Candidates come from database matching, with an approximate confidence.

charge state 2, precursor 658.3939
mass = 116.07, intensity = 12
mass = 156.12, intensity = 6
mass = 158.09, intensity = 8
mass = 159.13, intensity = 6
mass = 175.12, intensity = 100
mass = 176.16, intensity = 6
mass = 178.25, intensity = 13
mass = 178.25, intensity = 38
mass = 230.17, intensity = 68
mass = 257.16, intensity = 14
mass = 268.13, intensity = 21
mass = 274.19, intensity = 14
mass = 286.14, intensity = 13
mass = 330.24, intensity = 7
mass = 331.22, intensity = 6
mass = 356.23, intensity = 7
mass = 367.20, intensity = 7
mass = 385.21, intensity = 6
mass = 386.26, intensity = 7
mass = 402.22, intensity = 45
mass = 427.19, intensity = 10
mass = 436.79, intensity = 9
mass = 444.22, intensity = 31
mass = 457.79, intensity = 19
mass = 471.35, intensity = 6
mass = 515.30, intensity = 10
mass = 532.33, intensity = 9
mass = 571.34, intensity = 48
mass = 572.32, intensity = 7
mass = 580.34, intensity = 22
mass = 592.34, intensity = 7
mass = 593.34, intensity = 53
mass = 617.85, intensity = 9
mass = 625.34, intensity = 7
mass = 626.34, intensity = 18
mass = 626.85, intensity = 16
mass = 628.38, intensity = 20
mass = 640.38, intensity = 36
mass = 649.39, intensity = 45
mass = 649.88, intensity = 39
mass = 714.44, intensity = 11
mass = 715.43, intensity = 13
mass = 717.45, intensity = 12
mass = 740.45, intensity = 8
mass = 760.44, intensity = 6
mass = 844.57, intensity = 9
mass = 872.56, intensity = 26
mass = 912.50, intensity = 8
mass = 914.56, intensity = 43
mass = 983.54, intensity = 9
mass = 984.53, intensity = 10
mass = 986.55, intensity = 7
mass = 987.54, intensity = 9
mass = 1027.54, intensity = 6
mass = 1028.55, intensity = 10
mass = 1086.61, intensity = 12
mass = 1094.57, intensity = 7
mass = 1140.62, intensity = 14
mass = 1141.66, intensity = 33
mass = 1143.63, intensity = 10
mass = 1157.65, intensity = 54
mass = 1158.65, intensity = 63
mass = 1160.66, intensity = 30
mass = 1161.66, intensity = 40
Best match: [+229.1629]-GDLK[+229.1629]PGDR - low, 60%
Peak annotations: 158.09 y1-NH3, 175.12 y1, 230.17 cleaved tag, 402.22 b2, 427.19 y4-NH3, 436.79 b4(2+), 444.22 y4, 457.79 y6(2+), 515.30 b3, 571.34 b7(2+), 649.39 precursor-H2O(2+), 649.88 precursor-NH3(2+), 844.57 a4, 872.56 b4, 914.56 y6, 1141.66 b7

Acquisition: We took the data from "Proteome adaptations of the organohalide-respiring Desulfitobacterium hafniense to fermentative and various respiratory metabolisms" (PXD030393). Derived from Desulfitobacterium hafniense DCB-2. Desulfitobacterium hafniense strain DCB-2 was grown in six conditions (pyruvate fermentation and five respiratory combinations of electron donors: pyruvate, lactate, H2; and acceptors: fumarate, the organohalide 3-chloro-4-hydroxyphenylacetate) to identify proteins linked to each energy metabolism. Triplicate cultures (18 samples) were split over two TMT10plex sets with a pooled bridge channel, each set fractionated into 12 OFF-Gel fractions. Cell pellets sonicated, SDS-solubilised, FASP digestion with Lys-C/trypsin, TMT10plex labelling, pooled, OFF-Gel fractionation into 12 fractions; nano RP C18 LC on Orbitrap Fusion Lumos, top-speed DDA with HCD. Experimental condition: strain: DCB-2; material: cells; extract: OFF-Gel peptide fraction; fraction: 06. enzyme=trypsin. Acquisition: HCD on Orbitrap Fusion Lumos.